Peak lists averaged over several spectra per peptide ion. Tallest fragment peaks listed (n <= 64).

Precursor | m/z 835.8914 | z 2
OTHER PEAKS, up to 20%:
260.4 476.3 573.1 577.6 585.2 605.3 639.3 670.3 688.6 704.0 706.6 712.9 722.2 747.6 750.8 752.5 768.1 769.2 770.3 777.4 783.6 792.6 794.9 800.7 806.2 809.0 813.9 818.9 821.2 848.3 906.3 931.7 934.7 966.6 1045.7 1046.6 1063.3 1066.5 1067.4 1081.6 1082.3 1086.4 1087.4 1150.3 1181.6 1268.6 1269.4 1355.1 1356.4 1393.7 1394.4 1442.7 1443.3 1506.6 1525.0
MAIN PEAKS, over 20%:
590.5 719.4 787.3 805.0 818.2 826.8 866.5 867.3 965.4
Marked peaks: 260.4 y2 +LK | 476.3 y4 +TD | 590.5 y5 +N | 719.4 y6 +E | 866.5 y7 +F | 965.4 y8 +V | 1066.5 y9 +T | 1181.6 y10 +D | 1268.6 y11 +S | 1442.7 y13 +SS | 722.2 y13++ | 605.3 b6 | 1081.6 b10 | 848.3 y7-H2O | 712.9 y13-H2O++ | 787.3 b8-H2O | 1393.7 b13-H2O | 1506.6 b14-H2O | 826.8 p-H2O++ | 966.6 y8 M+1 | 1269.4 y11 M+1
Leading candidate: VESSSDTVFENTDLK, confident, 99%
Molecular formula: C70H111N17O30
Theoretical neutral mass: 1669.7683 Da
Share of listed intensity explained: 46%
Backbone bonds with an ion: 10 of 14
Protein match: Actin-interacting protein 3 homolog (fat1, O13735)
Organism: Schizosaccharomyces pombe
Residues whose order the peaks leave open: V1-E2, T12-D13, L14-K15

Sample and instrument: The sample is from Schizosaccharomyces pombe. Frag. method: CID. Fragments were measured at unit resolution, so match them within 0.5 m/z.